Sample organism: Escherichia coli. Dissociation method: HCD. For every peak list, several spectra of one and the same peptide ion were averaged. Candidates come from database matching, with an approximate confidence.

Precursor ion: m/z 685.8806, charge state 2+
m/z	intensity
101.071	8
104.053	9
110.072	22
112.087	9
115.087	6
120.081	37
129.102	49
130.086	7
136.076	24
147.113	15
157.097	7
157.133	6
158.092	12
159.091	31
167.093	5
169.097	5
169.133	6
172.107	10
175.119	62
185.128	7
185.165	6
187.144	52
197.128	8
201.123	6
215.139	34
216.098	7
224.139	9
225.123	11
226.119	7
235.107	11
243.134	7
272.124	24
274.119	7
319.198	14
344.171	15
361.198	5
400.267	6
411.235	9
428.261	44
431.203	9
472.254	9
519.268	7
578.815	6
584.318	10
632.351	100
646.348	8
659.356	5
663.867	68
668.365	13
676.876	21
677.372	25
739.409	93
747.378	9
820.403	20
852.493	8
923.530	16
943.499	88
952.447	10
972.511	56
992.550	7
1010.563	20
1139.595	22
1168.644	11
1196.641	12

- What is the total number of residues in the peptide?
  Length: 12 residues.

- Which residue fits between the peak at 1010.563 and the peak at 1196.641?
  For a gap of 186.078, the match is tryptophan (W), with residue mass 186.079.

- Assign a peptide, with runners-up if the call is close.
  TLGRPVDIASWR
Match probability: 99%

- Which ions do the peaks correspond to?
  112.09 imm(R-NH3) | 157.13 int IA-CO | 158.09 y1-NH3 | 159.09 imm(W) | 175.12 y1 | 185.13 int IA | 187.14 a2 | 197.13 b2-H2O | 215.14 b2 | 274.12 int SW | 344.17 y2-NH3 | 361.20 y2 | 400.27 a4 | 411.24 b4-NH3 | 428.26 b4 | 431.20 y3-NH3 | 472.25 y8 2+ | 519.27 y4 | 578.82 y10 2+ | 632.35 y5 | 676.88 prec-H2O 2+ | 677.37 prec-NH3 2+ | 739.41 b7 | 747.38 y6 | 852.49 b8 | 923.53 b9 | 943.50 y8 | 992.55 b10-H2O | 1010.56 b10 | 1139.60 y10-NH3 | 1168.64 a11 | 1196.64 b11

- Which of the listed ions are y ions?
  y1, y2, y4, y5, y6, y8 and y10.

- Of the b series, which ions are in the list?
  b2, b4, b7, b8, b9, b10 and b11.

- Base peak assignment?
  What appears at m/z 632.351 is y5, namely the last 5 residues (IASWR), charge 1+.

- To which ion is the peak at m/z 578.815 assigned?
  m/z 578.815 is identified as y10 2+, representing the last 10 residues (GRPVDIASWR), charge 2+.